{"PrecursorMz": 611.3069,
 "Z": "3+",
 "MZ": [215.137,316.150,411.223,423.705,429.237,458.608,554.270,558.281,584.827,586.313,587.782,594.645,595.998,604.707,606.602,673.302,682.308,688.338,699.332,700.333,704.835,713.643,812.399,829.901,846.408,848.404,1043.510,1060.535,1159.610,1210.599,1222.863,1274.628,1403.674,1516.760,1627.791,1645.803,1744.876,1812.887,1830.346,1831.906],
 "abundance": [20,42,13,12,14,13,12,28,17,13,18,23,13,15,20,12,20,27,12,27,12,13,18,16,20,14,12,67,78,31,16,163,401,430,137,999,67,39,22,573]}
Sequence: SVELEDVK[+86.0368]FHQC[+57.0215]VR
Conf.: high, 90%
Also possible: none found
Molecular formula: C79H126N22O26S
Error: +3.0 ppm
Cleavages seen: 9 of 13
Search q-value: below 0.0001
Precursor neutral mass: 1830.899 Da
Identified fragments: b3 316.15, b4-H2O 411.22, y6²⁺ 423.71, b4 429.24, b5 558.28, b6 673.30, y5-NH3 682.31, y5 699.33, y6 846.41, y7-NH3 1043.51, y7 1060.54, y8 1159.61, y9 1274.63, y10 1403.67, y11 1516.76, y12-H2O 1627.79, y12 1645.80, y13 1744.88, precursor 1831.91

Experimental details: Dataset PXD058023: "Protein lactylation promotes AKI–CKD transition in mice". The sample was obtained from Mus musculus. Conditions of this sample: material: kidney. Proteins were cut into peptides with trypsin. Instrument for these spectra: timsTOF Pro. Note that fragments of known charge are reported as if singly charged.